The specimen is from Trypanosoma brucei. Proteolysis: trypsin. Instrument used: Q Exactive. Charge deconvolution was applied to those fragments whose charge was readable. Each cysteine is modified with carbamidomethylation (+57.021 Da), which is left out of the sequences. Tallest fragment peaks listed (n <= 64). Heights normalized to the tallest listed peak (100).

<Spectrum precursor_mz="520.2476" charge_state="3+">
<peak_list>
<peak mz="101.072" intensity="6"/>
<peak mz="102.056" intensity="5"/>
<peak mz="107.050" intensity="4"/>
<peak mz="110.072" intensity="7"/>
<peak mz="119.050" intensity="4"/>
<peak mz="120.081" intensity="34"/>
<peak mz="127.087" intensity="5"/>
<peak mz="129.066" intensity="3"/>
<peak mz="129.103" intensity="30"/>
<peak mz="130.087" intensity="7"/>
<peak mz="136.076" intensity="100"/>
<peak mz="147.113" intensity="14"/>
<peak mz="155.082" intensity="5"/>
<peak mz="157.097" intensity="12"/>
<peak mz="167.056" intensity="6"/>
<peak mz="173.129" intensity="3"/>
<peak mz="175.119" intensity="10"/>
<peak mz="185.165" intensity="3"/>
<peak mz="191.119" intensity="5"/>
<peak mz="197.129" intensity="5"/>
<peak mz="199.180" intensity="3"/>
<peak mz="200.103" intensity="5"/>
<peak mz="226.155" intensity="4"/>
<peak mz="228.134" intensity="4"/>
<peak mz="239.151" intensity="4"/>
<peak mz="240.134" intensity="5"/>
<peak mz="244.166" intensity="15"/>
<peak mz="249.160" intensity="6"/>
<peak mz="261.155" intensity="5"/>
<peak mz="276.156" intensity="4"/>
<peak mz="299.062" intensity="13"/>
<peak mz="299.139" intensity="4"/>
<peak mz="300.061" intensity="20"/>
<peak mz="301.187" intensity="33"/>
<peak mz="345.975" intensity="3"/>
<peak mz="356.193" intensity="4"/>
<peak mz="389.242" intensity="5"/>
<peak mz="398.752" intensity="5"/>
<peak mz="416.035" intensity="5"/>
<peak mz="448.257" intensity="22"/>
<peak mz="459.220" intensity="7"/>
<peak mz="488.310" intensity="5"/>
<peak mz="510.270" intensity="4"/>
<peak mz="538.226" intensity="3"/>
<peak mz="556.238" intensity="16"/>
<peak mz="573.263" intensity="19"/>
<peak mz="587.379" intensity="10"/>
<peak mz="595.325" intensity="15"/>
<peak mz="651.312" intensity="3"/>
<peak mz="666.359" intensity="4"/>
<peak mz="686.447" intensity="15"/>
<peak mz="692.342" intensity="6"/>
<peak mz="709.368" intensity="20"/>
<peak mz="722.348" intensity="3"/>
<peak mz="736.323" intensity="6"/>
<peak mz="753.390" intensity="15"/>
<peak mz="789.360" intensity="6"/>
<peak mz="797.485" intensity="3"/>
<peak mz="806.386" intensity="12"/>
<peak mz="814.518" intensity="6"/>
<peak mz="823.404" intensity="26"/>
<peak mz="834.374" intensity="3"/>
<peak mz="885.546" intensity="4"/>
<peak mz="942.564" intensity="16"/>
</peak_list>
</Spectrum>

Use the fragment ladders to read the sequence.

In neutral form, the 3+ precursor at m/z 520.2476 has a mass of 1557.721 Da.

y series, C-terminal residue first, counted from water plus a proton (19.018):
y1 147.113: +128.095 = K
y2 244.166: +97.053 = P
y3 301.187: +57.021 = G
y4 448.257: +147.070 = F
y5 595.325: +147.068 = F
y6 709.368: +114.043 = N
y7 823.404: +114.036 = N
Step from the last y ion to MH+: 735.32 = a gap that this step does not resolve

From a start of one proton (1.007), the b ions read from the N-terminal end:
b 459.220: +458.213 = a gap that this step does not resolve
b 573.263: +114.043 = N
b 736.323: +163.060 = Y

Together the steps give {458.213}NYNNFFGPK, with each open stretch written as its mass.

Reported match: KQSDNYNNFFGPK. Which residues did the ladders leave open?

458.213: KQSD, 458.213 by calculation
Peptide mass: 1557.721 Da (calculated).

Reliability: near certain
Assigned peaks: 147.113 -> y(1), 244.166 -> y(2), 301.187 -> y(3), 448.257 -> y(4), 595.325 -> y(5), 709.368 -> y(6), 823.404 -> y(7), 459.220 -> b(4), 573.263 -> b(5), 736.323 -> b(6), 129.103 -> y(1)-H2O, 130.087 -> y(1)-NH3, 226.155 -> y(2)-H2O, 692.342 -> y(6)-NH3, 806.386 -> y(7)-NH3, 239.151 -> b(2)-H2O, 240.134 -> b(2)-NH3, 127.087 -> GP-CO internal, 155.082 -> GP internal, 101.072 -> immonium Q, 120.081 -> immonium F, 136.076 -> immonium Y